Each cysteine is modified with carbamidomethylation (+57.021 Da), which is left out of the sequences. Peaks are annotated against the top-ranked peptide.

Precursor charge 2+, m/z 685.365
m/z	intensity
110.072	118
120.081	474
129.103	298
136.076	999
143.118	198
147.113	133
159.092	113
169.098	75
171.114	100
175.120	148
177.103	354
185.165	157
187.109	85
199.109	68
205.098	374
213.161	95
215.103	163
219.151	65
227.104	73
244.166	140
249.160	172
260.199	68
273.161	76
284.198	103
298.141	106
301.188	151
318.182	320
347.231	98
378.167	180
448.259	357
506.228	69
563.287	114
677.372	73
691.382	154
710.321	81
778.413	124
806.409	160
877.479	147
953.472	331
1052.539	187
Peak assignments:
147.113 → y1
244.166 → y2
301.188 → y3
448.259 → y4
563.287 → y5
691.382 → y6
806.409 → y7
953.472 → y8
1052.539 → y9
205.098 → b2
318.182 → b3
129.103 → y1-H2O
177.103 → a2
185.165 → internal-IV-CO
213.161 → internal-IV
506.228 → internal-FDKD
120.081 → immonium F
Best candidate: GFIVFDKDFGPK
ID confidence: 90%
Modifications: none
Calculated mass: 1368.7078 Da
Matched intensity: 53%
Source protein: Dehydrogenase FUB6 (mig-4, Q7S2T5)

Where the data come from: The sample was taken from Neurospora crassa. Experimental condition: strain: FGSC 2489; genotype: wild type; medium: Vogel's salts, pre-grown on 2% sucrose; treatment: cellobiose; dose: 0.5%; time: 2 minute. The peptides come from proteins digested with trypsin. Spectrometer: Q Exactive.